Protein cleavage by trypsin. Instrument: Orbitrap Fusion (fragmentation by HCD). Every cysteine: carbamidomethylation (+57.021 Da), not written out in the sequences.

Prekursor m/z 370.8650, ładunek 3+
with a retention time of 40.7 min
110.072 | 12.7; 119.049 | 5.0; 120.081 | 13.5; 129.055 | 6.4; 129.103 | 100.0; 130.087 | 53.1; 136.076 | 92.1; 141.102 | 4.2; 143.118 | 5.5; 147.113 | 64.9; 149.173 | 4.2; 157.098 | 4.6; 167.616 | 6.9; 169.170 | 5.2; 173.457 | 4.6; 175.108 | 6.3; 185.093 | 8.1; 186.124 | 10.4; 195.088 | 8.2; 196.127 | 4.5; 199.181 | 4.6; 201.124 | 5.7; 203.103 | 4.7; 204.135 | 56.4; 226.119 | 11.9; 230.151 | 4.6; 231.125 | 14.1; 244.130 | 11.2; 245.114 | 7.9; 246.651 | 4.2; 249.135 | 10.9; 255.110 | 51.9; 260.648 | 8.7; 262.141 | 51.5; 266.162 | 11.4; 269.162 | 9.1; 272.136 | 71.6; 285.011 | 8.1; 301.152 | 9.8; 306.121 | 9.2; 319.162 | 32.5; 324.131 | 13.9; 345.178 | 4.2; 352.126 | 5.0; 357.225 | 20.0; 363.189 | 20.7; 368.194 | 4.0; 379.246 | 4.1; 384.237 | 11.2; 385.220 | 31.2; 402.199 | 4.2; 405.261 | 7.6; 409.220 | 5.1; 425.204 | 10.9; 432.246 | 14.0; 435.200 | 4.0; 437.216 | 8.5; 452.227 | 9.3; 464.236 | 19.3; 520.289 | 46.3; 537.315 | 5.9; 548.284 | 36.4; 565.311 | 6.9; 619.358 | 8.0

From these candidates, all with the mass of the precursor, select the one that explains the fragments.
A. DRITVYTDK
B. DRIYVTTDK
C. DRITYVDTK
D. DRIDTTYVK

Best fit: B
Matched b and y fragment ions: 5 for A, 7 for B, 4 for C and 4 for D.

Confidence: almost certain
Marked peaks: 129.103 [y(1)-18] | 130.087 [y(1)-17] | 136.076 [imm(Y)] | 147.113 [y(1)] | 175.108 [int TT-28] | 185.093 [int TT-18] | 201.124 [int VT] | 203.103 [int TT] | 244.130 [y(2)-18] | 245.114 [y(2)-17] | 255.110 [b(2)-17] | 262.141 [y(2)] | 272.136 [b(2)] | 345.178 [y(3)-18] | 357.225 [a(3)] | 363.189 [y(3)] | 368.194 [b(3)-17] | 385.220 [b(3)] | 464.236 [y(4)] | 520.289 [a(4)] | 548.284 [b(4)]